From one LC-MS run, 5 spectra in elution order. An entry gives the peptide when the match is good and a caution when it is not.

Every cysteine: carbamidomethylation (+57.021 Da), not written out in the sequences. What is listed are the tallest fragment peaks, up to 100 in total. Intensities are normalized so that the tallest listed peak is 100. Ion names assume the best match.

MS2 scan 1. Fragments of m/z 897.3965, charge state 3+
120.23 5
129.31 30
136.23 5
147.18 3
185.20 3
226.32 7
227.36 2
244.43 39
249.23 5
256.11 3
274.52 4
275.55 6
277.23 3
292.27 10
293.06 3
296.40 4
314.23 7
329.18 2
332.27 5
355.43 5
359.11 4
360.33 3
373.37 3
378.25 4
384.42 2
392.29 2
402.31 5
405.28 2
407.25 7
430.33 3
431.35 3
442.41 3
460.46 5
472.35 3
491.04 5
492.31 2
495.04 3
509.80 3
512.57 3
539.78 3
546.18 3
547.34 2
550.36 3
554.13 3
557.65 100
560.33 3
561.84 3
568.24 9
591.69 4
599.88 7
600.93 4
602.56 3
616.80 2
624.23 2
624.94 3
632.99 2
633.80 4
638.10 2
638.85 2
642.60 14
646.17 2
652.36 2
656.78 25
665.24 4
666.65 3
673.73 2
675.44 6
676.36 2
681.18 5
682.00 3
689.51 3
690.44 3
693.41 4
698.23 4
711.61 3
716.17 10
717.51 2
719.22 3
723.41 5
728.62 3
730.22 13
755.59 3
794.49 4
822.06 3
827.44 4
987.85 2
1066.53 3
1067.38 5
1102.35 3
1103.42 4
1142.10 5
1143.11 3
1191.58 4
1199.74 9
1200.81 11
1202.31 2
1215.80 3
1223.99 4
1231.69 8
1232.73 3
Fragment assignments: 244.43 = y2 +PK | 373.37 = y3 +E | 460.46 = y4 +S | 557.65 = y5 +P | 1231.69 = y11 | 1199.74 = y21 2+ | 292.27 = b2 +YK | 407.25 = b3 +D | 693.41 = b6 +SAQ | 730.22 = b12 2+ | 129.31 = y1-H2O | 656.78 = b11 2+ or y6 | 120.23 = Imm-F | 1232.73 = y11 M+1
Possible identities:
- YKDSAQKDDM[Oxidation]IFEDCGNVPSEPK selected as M+1, probability 0.80
- YKDSAQKDDM[Oxidation]IFEDCGN[Deamidated]VPSEPK, probability 0.05
- something else, probability 0.15

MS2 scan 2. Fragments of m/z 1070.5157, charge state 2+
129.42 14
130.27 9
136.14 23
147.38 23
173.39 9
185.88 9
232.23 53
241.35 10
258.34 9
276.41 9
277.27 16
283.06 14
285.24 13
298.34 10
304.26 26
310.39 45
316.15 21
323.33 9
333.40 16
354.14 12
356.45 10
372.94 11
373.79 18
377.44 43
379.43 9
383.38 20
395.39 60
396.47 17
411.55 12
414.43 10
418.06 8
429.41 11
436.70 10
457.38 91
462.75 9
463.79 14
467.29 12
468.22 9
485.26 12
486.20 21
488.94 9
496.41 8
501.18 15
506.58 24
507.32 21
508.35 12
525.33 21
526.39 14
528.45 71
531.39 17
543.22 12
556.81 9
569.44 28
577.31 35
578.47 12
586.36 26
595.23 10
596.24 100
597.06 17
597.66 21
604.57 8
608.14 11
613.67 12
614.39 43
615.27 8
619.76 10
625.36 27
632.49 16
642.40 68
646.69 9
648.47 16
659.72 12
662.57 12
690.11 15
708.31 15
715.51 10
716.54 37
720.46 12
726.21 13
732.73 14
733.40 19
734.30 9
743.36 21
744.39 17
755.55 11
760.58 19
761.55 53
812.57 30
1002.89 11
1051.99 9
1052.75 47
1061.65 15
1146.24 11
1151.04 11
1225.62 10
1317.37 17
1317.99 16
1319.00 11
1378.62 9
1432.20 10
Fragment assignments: 147.38 = y1 +K | 276.41 = y2 +E | 377.44 = y3 +T | 506.58 = y4 +E | 720.46 = y6 +TL | 1317.99 = y11 | 659.72 = y11 2+ | 716.54 = y12 2+ +N | 232.23 = b2 +AC | 395.39 = b3 +Y | 258.34 = y2-H2O | 577.31 = b5-H2O | 136.14 = Imm-Y | 396.47 = b3 M+1 | 578.47 = b5-H2O M+1 | 1319.00 = y11 M+1
Possible identities:
- ACYLSINPQKDETLETEK selected as M+1, probability 0.70
- ACYLSINPQ[Deamidated]KDETLETEK, probability 0.10
- ACYLSIN[Deamidated]PQKDETLETEK, probability 0.10
- something else, probability 0.10

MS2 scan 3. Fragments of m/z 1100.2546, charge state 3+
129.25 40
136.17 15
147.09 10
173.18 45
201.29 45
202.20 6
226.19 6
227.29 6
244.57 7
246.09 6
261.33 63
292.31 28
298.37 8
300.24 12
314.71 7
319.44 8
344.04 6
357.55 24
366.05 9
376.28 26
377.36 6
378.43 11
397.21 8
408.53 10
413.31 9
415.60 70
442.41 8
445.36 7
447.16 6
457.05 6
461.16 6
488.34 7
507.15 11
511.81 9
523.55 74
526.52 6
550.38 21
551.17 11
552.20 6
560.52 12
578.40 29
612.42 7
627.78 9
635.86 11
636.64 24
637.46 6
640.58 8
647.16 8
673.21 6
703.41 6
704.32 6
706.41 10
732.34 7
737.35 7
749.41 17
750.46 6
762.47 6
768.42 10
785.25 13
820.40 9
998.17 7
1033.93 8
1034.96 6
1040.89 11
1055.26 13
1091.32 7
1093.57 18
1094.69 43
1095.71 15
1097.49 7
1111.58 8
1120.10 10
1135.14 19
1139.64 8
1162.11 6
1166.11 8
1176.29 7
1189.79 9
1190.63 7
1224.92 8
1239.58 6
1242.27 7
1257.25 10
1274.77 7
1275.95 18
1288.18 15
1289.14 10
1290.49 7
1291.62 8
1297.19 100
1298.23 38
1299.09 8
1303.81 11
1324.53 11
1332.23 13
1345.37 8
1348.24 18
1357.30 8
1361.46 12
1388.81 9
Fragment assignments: 147.09 = y1 +K | 261.33 = y2 +N | 376.28 = y3 +D | 523.55 = y4 +F | 636.64 = y5 +I | 749.41 = y6 +L | 820.40 = y7 +A | 1303.81 = y11 | 1091.32 = y18 2+ | 1297.19 = y22 2+ | 1361.46 = y23 2+ +K | 1033.93 = y26 3+ +VDY | 201.29 = b2 +SI | 300.24 = b3 +V | 415.60 = b4 +D | 578.40 = b5 +Y | 706.41 = b6 +K | 673.21 = b12 2+ | 1055.26 = b18 2+ | 1275.95 = b22 2+ | 1332.23 = b23 2+ +L | 1388.81 = b24 2+ +I | 129.25 = y1-H2O | 173.18 = a2 | 1094.69 = p-H2O 3+ | 136.17 = Imm-Y | 377.36 = y3 M+1 | 637.46 = y5 M+1 | 750.46 = y6 M+1
Possible identities:
- SIVDYKPSLDLLEQQHQ[Deamidated]LIQEALIFDNK, probability 0.35
- SIVDYKPSLDLLEQQ[Deamidated]HQLIQEALIFDNK, probability 0.30
- SIVDYKPSLDLLEQ[Deamidated]QHQLIQEALIFDNK, probability 0.20
- something else, probability 0.15

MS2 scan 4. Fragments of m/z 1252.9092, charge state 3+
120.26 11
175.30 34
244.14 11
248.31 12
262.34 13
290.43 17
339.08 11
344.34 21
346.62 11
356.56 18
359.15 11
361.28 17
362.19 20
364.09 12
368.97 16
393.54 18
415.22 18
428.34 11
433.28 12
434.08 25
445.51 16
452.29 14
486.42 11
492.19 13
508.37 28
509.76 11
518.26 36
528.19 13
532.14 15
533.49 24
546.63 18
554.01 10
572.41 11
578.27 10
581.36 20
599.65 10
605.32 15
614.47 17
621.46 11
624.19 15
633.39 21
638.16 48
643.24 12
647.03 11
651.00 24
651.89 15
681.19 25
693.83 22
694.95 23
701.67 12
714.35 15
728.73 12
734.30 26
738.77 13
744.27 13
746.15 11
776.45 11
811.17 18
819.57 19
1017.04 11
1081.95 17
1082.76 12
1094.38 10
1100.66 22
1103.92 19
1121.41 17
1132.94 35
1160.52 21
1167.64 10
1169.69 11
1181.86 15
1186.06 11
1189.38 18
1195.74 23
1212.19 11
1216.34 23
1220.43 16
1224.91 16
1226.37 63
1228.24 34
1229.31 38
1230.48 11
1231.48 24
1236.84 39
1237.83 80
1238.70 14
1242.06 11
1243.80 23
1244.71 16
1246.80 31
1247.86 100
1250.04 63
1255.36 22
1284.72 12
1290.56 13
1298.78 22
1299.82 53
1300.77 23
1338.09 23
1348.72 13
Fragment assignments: no ion series assigned
Possible identities: unknown

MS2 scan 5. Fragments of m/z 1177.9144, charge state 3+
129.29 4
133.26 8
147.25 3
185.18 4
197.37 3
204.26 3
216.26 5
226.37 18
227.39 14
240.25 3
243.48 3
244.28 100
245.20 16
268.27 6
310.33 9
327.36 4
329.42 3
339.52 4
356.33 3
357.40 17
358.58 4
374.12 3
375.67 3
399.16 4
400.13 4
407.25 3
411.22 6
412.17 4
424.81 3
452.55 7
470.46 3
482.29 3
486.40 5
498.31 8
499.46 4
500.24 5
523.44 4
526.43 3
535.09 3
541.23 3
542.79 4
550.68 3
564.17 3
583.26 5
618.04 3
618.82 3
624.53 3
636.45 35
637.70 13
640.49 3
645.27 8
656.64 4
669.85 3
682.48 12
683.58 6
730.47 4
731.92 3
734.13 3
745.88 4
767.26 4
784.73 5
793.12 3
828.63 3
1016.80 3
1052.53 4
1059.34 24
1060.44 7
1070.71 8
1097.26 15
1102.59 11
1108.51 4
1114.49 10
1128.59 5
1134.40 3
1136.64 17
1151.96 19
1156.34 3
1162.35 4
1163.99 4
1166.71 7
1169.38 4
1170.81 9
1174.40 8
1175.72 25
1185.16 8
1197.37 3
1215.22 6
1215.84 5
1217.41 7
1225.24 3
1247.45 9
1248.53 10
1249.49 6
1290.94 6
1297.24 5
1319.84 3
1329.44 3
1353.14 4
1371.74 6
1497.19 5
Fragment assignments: 147.25 = y1 +K | 310.33 = y2 +Y | 636.45 = y5 +PQT | 1070.71 = y9 | 1247.45 = y21 2+ | 1059.34 = y28 3+ | 244.28 = b2 +DQ | 357.40 = b3 +I | 129.29 = y1-H2O | 226.37 = b2-H2O | 523.44 = b5-H2O | 216.26 = a2 | 329.42 = a3 | 358.58 = b3 M+1
Possible identities:
- DQIPSPGLMVFPKPQTALEYTFSMSEPQTYK selected as M+1, probability 0.60
- DQIPSPGLMVFPKPQ[Deamidated]TALEYTFSMSEPQTYK, probability 0.25
- something else, probability 0.15

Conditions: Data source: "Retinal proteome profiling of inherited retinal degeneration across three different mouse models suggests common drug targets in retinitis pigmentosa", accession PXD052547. Material from Mus musculus was analysed. Sample details: material: retina; genotype: RhoP23H/WT heterozygous; health: retinitis pigmentosa model (autosomal dominant). The protease here was trypsin. Acquired on Orbitrap Fusion Lumos with HCD. Fragment tolerance: 0.5 m/z.